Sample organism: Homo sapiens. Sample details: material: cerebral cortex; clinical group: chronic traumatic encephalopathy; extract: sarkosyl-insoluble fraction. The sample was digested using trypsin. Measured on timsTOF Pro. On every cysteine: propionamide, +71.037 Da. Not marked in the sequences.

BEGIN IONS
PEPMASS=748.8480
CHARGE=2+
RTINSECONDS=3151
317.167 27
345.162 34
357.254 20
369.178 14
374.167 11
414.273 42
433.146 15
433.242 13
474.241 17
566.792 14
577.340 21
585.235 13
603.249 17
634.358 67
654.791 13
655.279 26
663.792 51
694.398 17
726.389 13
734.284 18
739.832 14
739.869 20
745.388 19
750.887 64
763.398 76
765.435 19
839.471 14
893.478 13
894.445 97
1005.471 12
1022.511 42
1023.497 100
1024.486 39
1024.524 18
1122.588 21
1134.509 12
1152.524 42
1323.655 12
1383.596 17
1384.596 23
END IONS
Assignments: 357.254 y3 | 414.273 y4 | 577.340 y5 | 634.358 y6 | 763.398 y7 | 894.445 y8 | 1023.497 y9 | 1152.524 y10 | 663.792 y11^2+ | 1383.596 y12 | 345.162 b3 | 603.249 b5 | 734.284 b6 | 745.388 y7-18 | 1005.471 y9-18 | 1134.509 y10-18 | 654.791 y11-18^2+ | 655.279 y11-17^2+ | 585.235 b5-18 | 317.167 a3 | 739.832 p-18^2+ | 1384.596 y12 13C
Putative peptide: LGCEEMEGYGPLK [confident]
PTMs: only the fixed ones | Error: +8.5 ppm | Intensity explained: 67% | Cleavages seen: 10 of 12 | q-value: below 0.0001 | Observed mass: 1495.681 Da